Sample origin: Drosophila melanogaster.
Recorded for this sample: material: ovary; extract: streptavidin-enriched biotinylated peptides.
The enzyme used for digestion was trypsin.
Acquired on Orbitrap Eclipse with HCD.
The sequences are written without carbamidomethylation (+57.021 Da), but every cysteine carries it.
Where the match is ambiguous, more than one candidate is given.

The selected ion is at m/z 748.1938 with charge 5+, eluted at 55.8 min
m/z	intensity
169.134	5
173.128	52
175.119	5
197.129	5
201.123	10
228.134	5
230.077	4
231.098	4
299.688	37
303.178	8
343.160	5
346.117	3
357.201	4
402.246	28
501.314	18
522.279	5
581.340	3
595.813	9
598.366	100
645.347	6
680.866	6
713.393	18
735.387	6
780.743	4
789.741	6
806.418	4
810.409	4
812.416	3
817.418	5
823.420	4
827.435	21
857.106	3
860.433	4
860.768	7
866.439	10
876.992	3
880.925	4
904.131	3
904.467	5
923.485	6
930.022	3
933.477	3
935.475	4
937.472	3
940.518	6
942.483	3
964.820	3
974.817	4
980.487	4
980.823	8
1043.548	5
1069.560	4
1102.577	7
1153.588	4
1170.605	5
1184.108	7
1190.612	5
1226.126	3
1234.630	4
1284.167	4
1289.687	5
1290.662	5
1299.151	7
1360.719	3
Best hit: SIPGLTERFELFVAKKEICNAYTELNDPVVQR (probable, 90%)
Modifications: only the fixed ones
Formula: C167H266N44O51S
Precursor error: +0.9 ppm
Share of listed intensity explained: 67%
Cleavages seen: 11 of 31
Observed mass: 3735.933 Da
Order not shown by the fragments: S1-I2, P3-Y22
Interpreted peaks:
mz,ion
169.134,int. PV-CO
173.128,a2+
175.119,y1+
197.129,int. PV
201.123,b2+
228.134,int. LN
230.077,int. ND
231.098,int. TE
299.688,y5++
303.178,y2+
343.160,int. LND
346.117,int. CNA
357.201,y6++
402.246,y3+
501.314,y4+
581.340,y5-NH3+
598.366,y5+
713.393,y6+
810.409,y7-NH3+
827.435,y7+
923.485,y8-NH3+
940.518,y8+
1069.560,y9+
1153.588,y10-NH3+
1170.605,y10+
1284.167,b22++